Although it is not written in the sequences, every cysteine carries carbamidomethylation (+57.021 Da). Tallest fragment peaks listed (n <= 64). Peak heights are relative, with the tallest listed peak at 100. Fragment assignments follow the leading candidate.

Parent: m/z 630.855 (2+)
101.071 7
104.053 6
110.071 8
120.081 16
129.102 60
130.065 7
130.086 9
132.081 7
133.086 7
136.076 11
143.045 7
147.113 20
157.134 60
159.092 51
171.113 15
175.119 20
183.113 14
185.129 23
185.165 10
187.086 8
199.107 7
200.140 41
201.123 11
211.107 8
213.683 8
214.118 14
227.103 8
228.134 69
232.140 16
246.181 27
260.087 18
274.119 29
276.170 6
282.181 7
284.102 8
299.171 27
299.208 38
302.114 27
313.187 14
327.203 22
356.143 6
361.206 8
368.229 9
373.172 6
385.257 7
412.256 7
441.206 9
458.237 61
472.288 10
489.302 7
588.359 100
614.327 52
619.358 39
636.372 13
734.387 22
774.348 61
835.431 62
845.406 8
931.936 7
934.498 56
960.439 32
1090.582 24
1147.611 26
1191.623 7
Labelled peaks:
ion	m/z
b3	228.134
y7	835.431
y8	934.498
a3	200.140
y5	619.358
a4	299.208
y11	1147.611
y10	1090.582
b4	327.203
y6	734.387
y1	175.119
F immonium	120.081
b2	171.113
int(GGVV)	313.187
int(GGV)	214.118
y4	472.288
y3-NH3	368.229
y3	385.257
Sequences that fit: {"IGGVVTDFSPLR": "90%"}
Theoretical neutral mass: 1259.6874 Da
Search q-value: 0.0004
Neutral mass: 1259.695 Da
Residues the ladder does not order: P10-L11

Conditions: The sample was sourced from Dreissena rostriformis bugensis. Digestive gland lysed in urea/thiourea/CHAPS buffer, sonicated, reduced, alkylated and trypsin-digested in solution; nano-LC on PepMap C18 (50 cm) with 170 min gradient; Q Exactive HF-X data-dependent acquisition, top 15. Recorded for this sample: material: digestive gland. Proteolysis: trypsin. The mass spectrometer was Q Exactive HF-X.